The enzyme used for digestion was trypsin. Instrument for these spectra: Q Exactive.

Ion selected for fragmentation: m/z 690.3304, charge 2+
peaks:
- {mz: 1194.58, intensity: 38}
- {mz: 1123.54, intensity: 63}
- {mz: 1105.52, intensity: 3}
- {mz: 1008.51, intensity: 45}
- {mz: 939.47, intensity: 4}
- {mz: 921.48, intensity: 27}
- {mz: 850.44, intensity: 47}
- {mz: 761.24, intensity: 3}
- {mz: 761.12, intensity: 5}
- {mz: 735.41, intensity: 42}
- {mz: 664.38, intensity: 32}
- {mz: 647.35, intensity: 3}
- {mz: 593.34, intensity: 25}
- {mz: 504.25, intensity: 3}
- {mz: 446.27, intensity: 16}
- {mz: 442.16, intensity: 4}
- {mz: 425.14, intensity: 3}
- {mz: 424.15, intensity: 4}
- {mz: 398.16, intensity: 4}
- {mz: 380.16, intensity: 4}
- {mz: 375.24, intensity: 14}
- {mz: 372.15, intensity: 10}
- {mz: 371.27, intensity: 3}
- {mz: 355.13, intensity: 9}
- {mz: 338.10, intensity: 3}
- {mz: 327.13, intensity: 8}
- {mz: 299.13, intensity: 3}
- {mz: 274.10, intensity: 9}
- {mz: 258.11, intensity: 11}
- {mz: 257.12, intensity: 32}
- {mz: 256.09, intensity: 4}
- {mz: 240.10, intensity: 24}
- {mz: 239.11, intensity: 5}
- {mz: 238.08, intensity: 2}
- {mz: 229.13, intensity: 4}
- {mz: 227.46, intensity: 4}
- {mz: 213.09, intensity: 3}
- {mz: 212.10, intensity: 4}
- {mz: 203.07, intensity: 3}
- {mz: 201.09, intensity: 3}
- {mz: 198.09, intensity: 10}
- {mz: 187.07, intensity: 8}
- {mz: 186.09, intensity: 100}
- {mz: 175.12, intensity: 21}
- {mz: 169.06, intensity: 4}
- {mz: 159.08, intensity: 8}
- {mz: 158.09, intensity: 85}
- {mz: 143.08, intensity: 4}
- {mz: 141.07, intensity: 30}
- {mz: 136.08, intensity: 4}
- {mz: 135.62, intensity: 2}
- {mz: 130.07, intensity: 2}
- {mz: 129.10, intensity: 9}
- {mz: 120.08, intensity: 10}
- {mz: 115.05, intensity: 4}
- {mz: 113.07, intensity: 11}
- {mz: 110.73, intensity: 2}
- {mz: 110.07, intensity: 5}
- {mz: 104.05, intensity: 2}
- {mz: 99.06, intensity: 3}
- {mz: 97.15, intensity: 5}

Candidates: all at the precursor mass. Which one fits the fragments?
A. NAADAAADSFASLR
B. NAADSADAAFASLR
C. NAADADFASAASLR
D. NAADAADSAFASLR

Answer: B (NAADSADAAFASLR). Matched ions (b and y): 10 for A, 14 for B, 9 for C and 11 for D.

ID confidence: almost certain
Interpreted peaks: b2 at 186.09 | a2 at 158.09 | y11 at 1123.54 | y8 at 850.44 | y10 at 1008.51 | y7 at 735.41 | y12 at 1194.58 | b3 at 257.12 | y6 at 664.38 | int. SA-H2O at 141.07 | y9 at 921.48 | y5 at 593.34 | b3-NH3 at 240.10 | y1 at 175.12 | y4 at 446.27 | y3 at 375.24 | int. AAD at 258.11 | b4 at 372.15 | imm F at 120.08 | int. ADS at 274.10 | b4-NH3 at 355.13 | int. AD at 187.07 | int. SA at 159.08 | b3-H2O at 239.11 | a3 at 229.13 | int. ADS-H2O at 256.09 | b2-NH3 at 169.06 | int. AA at 143.08 | b5-NH3 at 442.16 | y11-H2O at 1105.52 | int. DS at 203.07 | y6-NH3 at 647.35